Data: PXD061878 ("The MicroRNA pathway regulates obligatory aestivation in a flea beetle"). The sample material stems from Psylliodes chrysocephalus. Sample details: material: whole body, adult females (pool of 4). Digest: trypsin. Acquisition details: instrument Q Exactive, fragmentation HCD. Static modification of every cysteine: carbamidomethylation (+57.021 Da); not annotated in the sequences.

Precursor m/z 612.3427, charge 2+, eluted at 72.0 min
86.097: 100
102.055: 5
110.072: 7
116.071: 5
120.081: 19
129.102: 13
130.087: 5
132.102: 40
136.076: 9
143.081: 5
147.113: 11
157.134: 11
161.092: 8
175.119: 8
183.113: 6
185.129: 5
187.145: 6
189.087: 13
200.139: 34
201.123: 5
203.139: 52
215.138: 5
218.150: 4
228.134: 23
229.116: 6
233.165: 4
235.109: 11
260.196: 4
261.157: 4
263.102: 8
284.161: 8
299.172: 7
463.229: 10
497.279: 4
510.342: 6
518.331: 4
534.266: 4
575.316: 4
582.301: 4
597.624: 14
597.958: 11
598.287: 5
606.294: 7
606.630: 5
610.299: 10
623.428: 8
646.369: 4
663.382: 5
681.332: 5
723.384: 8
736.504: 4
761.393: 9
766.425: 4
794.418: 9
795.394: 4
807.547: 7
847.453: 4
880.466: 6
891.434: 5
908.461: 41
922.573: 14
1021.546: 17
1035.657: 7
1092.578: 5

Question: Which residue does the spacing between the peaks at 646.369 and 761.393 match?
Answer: With a residue mass of 115.027, aspartate (D) matches the gap of 115.024.

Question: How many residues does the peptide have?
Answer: It has 11 residues.

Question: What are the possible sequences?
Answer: NLAPHLDFIAL
Conf.: 99%
Other candidates: none

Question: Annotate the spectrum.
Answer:
imm. L/I	86.097
y2	203.139
b8	908.461
y1	132.102
a2	200.139
b2	228.134
imm. F	120.081
b9	1021.546
internal DF-CO	235.109
internal PHLDF	610.299
internal PHLD	463.229
b7	761.393
internal PHLDFI	723.384
internal DF	263.102
b3	299.172
imm. H	110.072
a8	880.466
internal LD	229.116
y2-H2O	185.129
b10	1092.578
b8-NH3	891.434
internal LD-CO	201.123
internal FI	261.157
internal FI-CO	233.165
b6	646.369